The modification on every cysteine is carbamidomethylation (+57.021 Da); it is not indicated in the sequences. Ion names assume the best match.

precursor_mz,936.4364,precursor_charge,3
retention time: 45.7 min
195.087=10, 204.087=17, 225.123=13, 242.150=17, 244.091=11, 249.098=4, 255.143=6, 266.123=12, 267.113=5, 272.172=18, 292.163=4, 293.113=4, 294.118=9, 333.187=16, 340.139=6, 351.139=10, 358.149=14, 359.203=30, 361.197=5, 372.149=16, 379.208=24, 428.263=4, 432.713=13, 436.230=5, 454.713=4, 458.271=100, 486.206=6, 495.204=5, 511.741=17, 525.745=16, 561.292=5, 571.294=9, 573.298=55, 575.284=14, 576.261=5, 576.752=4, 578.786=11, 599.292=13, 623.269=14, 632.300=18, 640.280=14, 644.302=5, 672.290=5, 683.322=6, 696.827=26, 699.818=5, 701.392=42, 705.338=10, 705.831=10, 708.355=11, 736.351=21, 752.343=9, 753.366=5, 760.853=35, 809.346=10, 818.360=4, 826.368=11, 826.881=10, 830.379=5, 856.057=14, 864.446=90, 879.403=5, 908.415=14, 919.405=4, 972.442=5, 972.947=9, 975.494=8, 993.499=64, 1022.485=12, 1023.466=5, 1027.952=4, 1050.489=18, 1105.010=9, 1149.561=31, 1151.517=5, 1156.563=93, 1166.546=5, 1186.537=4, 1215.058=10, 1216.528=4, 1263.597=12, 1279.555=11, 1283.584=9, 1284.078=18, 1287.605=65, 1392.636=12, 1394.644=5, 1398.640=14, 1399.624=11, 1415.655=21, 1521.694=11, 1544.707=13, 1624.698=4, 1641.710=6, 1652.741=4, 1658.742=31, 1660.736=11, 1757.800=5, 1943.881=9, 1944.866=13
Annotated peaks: {"272.172": "y2 +PR", "359.203": "y3 +S", "458.271": "y4 +V", "573.298": "y5 +D", "701.392": "y6 +K", "864.446": "y7 +Y", "993.499": "y8 +E", "1156.563": "y9 +Y", "578.786": "y9^2", "1287.605": "y10 +M", "644.302": "y10^2", "1415.655": "y11 +Q", "1544.707": "y12 +E", "1658.742": "y13 +N", "1757.800": "y14 +V", "879.403": "y14^2", "1105.010": "y17^2 +HQW", "1186.537": "y18^2 +Y", "1215.058": "y19^2 +G", "1283.584": "y20^2 +H", "856.057": "y20^3", "242.150": "b2 +IQ", "379.208": "b3 +H", "436.230": "b4 +G", "599.292": "b5 +Y", "736.351": "b6 +H", "432.713": "b7^2 +Q", "1050.489": "b8 +W", "525.745": "b8^2", "1149.561": "b9 +V", "575.284": "b9^2", "1263.597": "b10 +N", "632.300": "b10^2", "1392.636": "b11 +E", "696.827": "b11^2", "760.853": "b12^2 +Q", "826.368": "b13^2 +M", "972.442": "b15^2 +YE", "255.143": "y2-NH3", "975.494": "y8-H2O", "1398.640": "y11-NH3", "699.818": "y11-NH3^2", "1641.710": "y13-NH3", "1027.952": "y16-NH3^2", "225.123": "b2-NH3", "361.197": "b3-H2O", "752.343": "b12-NH3^2", "1216.528": "b19-NH3^2", "571.294": "a5", "708.355": "a6", "195.087": "HG internal", "244.091": "NE internal", "266.123": "QH internal", "292.163": "YK internal", "293.113": "YE internal", "358.149": "HGY internal", "372.149": "NEQ internal", "486.206": "QHGY internal", "972.947": "b15^2 iso1", "1284.078": "y20^2 iso1"}
Peptide call: IQHGYHQWVNEQMYEYKDVSPR 99%
Calculated monoisotopic mass: 2806.2922 Da; Mass error: -1.7 ppm; Intensity explained: 78%; Bond coverage: 19 of 21; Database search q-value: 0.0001; Source protein: C-type lectin domain-containing protein (DPMN_099189, A0A9D4LDG9); Protein's organism: Dreissena polymorpha

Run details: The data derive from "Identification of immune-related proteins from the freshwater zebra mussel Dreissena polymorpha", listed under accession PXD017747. Source species: Dreissena polymorpha. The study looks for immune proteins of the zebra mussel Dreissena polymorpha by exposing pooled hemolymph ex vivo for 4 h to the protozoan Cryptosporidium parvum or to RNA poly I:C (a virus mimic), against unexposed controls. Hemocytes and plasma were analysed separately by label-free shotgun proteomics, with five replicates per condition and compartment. Digestion enzyme: trypsin. Tandem mass spectra were obtained on Q Exactive HF.